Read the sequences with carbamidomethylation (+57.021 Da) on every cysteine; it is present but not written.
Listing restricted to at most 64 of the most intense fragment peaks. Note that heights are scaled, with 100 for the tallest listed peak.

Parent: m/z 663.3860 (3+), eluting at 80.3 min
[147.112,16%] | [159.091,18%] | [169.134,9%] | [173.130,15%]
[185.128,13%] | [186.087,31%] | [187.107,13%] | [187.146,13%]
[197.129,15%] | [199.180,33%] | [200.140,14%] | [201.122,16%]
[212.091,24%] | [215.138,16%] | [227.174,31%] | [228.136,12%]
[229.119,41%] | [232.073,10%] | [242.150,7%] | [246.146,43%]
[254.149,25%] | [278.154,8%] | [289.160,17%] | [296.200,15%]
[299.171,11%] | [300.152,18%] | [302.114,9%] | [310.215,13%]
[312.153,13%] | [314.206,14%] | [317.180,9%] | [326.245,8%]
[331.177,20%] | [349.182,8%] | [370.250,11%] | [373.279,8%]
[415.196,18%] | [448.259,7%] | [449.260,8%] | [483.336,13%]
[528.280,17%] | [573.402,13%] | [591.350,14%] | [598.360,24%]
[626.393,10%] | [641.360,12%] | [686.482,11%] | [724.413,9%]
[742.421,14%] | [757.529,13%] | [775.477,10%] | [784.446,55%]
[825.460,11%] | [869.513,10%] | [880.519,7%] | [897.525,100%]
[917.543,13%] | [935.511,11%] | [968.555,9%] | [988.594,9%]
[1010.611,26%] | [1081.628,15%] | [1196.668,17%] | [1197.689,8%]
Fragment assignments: {"147.112": "y1 +K", "373.279": "y3 +LL", "187.146": "y3++", "573.402": "y5 +SI", "686.482": "y6 +I", "757.529": "y7 +A", "917.543": "y8 +C", "988.594": "y9 +A", "215.138": "b2 +IT", "869.513": "b10", "370.250": "y7-H2O++", "197.129": "b2-H2O", "310.215": "b3-H2O"}
Best candidate: ITIVGTGAVGMACAISILLK [0.90]
Modified residues: only the fixed ones
Monoisotopic mass: 1987.1210 Da
Bonds covered: 9 of 19
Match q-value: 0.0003
Precursor neutral mass: 1987.136 Da
Probable co-eluting peptide: KQLLDWLLANL, 2+, precursor 663.89. Ions: y2 246.146, y3 317.180, b5 598.360, b7 897.525, b8 1010.611

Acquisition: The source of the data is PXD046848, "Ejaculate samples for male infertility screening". The sample was prepared from Homo sapiens. Sample conditions: material: seminal plasma; clinical group: healthy normozoospermic fertile. Proteolytic enzyme: trypsin. The instrument was Q Exactive HF.